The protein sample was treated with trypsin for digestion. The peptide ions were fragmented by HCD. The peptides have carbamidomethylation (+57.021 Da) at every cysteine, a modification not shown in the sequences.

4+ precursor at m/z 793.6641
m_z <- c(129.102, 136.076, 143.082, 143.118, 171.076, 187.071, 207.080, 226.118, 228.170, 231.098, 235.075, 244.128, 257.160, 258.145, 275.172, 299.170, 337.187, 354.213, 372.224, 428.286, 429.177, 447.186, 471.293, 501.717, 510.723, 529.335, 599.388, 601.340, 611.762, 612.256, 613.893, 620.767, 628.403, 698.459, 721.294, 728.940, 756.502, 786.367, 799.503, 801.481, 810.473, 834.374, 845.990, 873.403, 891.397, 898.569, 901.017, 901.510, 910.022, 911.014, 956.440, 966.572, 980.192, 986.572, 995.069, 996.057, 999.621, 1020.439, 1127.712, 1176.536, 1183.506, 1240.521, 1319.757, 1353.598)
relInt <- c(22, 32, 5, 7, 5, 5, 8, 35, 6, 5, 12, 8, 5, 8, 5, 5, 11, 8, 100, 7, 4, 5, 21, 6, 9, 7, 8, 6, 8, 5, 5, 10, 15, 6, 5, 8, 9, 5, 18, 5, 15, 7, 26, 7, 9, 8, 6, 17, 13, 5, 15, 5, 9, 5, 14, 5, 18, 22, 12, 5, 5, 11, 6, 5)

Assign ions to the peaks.
y2 at 275.17; y3 at 372.22; y4 at 471.29; y5 at 599.39; y6 at 698.46; y7 at 799.50; y8 at 898.57; y9 at 999.62; y10 at 1127.71; y11++ at 613.89; y13++ at 728.94; y14++ at 810.47; y15++ at 845.99; y16++ at 910.02; y17++ at 966.57; y18++ at 995.07; b2 at 235.08; b7 at 721.29; b8 at 834.37; b9 at 891.40; b10 at 1020.44; b10++ at 510.72; b11 at 1183.51; b12 at 1240.52; b12++ at 620.77; b13 at 1353.60; y1-H2O at 129.10; y2-H2O at 257.16; y2-NH3 at 258.15; y3-H2O at 354.21; y16-H2O++ at 901.02; y16-NH3++ at 901.51; y18-NH3++ at 986.57; b2-CH4SO at 171.08; b10-CH4SO at 956.44; b10-H2O++ at 501.72; b12-H2O++ at 611.76; b12-NH3++ at 612.26; a2 at 207.08; int GE at 187.07; int PQ at 226.12; int VK at 228.17; int TE at 231.10; int GLQ at 299.17; int VKTV at 428.29; immonium Y at 136.08

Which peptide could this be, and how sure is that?
M(ox)SGSGRELGEYGLQAYTEVKTVTVKVPQK
How sure: secure, 99%

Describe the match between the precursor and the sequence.
We calculate m/z 793.6643, so the error is -0.3 ppm.